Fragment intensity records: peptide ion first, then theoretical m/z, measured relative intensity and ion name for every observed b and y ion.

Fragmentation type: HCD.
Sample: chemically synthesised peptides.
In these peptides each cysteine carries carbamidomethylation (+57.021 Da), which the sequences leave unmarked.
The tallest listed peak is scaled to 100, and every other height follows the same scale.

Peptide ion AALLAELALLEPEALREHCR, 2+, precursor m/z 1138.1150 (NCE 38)
143.081 11 b2
175.119 48 y1
256.166 100 b3
335.150 20 y2
369.250 45 b4
440.287 34 b5
472.209 36 y3
569.329 64 b6
601.251 19 y4
682.413 44 b7
753.451 26 b8
761.893 5 y12^2+
797.412 13 y13^2+
853.954 28 y14^2+
866.535 5 b9
941.473 12 y7
953.994 6 y16^2+
1010.536 7 y17^2+
1167.569 33 y9
1409.695 4 y11

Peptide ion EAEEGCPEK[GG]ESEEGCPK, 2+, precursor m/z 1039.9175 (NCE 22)
244.166 22 y2
461.218 12 y4
516.194 6 b5
590.260 13 y5
676.224 44 b6
702.309 9 y11^2+
782.324 21 y12^2+
806.335 18 y7
810.835 22 y13^2+
875.356 35 y14^2+
902.320 8 b8
935.378 26 y8
939.878 34 y15^2+
1144.458 14 b9
1177.515 15 y9
1273.500 11 b10
1403.611 100 y11

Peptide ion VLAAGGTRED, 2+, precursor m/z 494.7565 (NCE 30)
213.160 50 b2
284.197 20 b3
353.162 2 y7^2+
355.234 2 b4
388.680 2 y8^2+
445.222 2 y9^2+
520.236 2 y4
577.258 7 y5
634.279 43 y6
705.316 39 y7
776.353 100 y8
889.437 8 y9

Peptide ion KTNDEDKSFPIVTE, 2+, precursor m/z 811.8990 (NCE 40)
148.060 53 y1
230.150 13 b2
249.108 100 y2
344.193 7 b3
348.177 6 y3
459.220 31 b4
459.712 6 b8^2+
533.246 7 b9^2+
558.313 9 y5
581.772 4 b10^2+
588.262 16 b5
703.289 57 b6
831.384 26 b7
918.416 11 b8
1065.485 19 b9
1162.537 3 b10
1164.578 1 y10
1275.622 3 b11

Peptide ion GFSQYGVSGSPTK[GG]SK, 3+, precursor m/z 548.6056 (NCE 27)
147.113 7 y1
205.097 26 b2
234.145 7 y2
292.129 8 b3
337.695 76 y5^2+
381.211 10 y6^2+
453.238 7 y8^2+
476.283 7 y3
577.330 16 y4
583.251 6 b5
612.815 20 y11^2+
674.383 100 y5
676.844 4 y12^2+
720.360 30 y13^2+
739.341 6 b7
761.415 15 y6
818.437 31 y7
883.394 5 b9
905.469 62 y8
1004.537 5 y9
1061.559 16 y10
1224.622 10 y11

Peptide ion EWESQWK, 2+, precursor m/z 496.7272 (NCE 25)
147.113 17 y1
316.129 5 b2
333.192 33 y2
432.206 6 y6^2+
461.251 12 y3
548.283 100 y4
677.325 90 y5
863.405 4 y6

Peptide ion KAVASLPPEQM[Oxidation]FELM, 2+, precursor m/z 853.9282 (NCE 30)
150.058 11 y1
200.139 3 b2
263.142 19 y2
299.208 8 b3
370.245 11 b4
392.185 1 y3
447.258 2 b9^2+
457.277 10 b5
511.287 9 b10^2+
539.253 2 y4
570.361 100 b6
584.805 23 b11^2+
658.339 5 b12^2+
667.414 8 b7
722.861 5 b13^2+
893.509 7 b9
1021.568 9 b10
1040.443 4 y8
1137.495 50 y9
1168.603 7 b11
1250.580 2 y10
1315.672 3 b12
1444.714 4 b13

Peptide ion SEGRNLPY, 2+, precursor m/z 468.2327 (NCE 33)
182.081 12 y1
217.082 9 b2
272.627 1 b5^2+
279.134 100 y2
329.169 3 b6^2+
377.696 3 b7^2+
392.218 1 y3
430.204 10 b4
544.247 49 b5
657.331 62 b6
719.383 35 y6
848.426 3 y7

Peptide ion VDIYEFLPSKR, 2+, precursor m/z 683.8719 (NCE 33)
175.119 14 y1
215.103 42 b2
328.187 43 b3
390.246 5 y3
487.299 98 y4
520.282 22 y8^2+
576.824 20 y9^2+
600.383 44 y5
620.293 5 b5
634.338 9 y10^2+
747.451 93 y6
767.361 5 b6
876.494 100 y7
1039.557 92 y8
1152.641 14 y9
1267.668 11 y10

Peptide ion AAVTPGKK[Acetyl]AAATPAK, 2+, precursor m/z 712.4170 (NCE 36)
143.081 22 b2
147.113 27 y1
218.150 16 y2
242.150 54 b3
313.187 6 b7^2+
315.203 100 y3
343.198 32 b4
398.240 5 b8^2+
416.250 17 y4
433.758 2 b9^2+
464.285 5 y9^2+
469.277 4 b10^2+
487.287 6 y5
492.795 12 y10^2+
541.322 90 y11^2+
558.325 13 y6
591.846 24 y12^2+
625.367 8 b7
629.362 20 y7
641.380 1 y13^2+
795.472 5 b8
799.467 19 y8
866.509 4 b9
927.562 4 y9
937.547 3 b10
984.584 16 y10
1008.584 2 b11
1081.636 97 y11
1109.631 6 b12
1182.684 16 y12

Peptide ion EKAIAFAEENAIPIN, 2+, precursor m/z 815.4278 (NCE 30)
133.061 1 y1
246.145 5 y2
258.145 1 b2
329.182 2 b3
343.198 100 y3
442.266 2 b4
456.282 2 y4
513.303 3 b5
552.272 3 b10^2+
587.791 4 b11^2+
660.372 4 b6
692.859 2 b13^2+
731.409 3 b7
860.451 3 b8
989.494 3 b9
1103.537 3 b10
1174.574 20 b11
1287.658 29 b12

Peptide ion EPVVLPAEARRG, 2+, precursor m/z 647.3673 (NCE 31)
227.103 3 b2
232.140 2 y2
326.171 4 b3
378.709 6 y7^2+
425.239 10 b4
435.251 5 y8^2+
459.279 9 y4
484.785 6 y9^2+
534.320 4 y10^2+
538.324 6 b5
582.846 100 y11^2+
609.851 5 b11^2+
659.358 2 y6
756.411 32 y7
869.495 13 y8
968.564 6 y9
1067.632 4 y10

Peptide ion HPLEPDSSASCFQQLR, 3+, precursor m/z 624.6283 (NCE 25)
175.119 35 y1
235.119 14 b2
272.664 3 y4^2+
287.653 1 b5^2+
288.203 27 y2
345.166 10 b6^2+
346.198 15 y5^2+
348.203 2 b3
388.682 4 b7^2+
416.262 44 y3
426.213 25 y6^2+
432.198 4 b8^2+
467.717 14 b9^2+
469.729 30 y7^2+
477.246 29 b4
505.248 9 y8^2+
511.233 16 b10^2+
544.320 68 y4
548.764 3 y9^2+
591.248 2 b11^2+
592.280 2 y10^2+
664.782 4 b12^2+
689.325 22 b6
691.389 100 y5
698.320 2 y12^2+
728.812 1 b13^2+
776.357 16 b7
792.841 7 b14^2+
849.383 3 b15^2+
851.419 64 y6
863.389 38 b8
867.909 1 y15^2+
934.427 38 b9
938.451 88 y7
1009.488 17 y8
1021.458 16 b10
1096.520 3 y9
1181.489 13 b11
1328.558 4 b12
1456.616 1 b13

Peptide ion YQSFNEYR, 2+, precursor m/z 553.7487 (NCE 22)
175.119 2 y1
292.129 59 b2
338.182 6 y2
379.161 6 b3
467.225 2 y3
472.217 7 y7^2+
581.268 7 y4
728.336 10 y5
815.368 100 y6
943.427 4 y7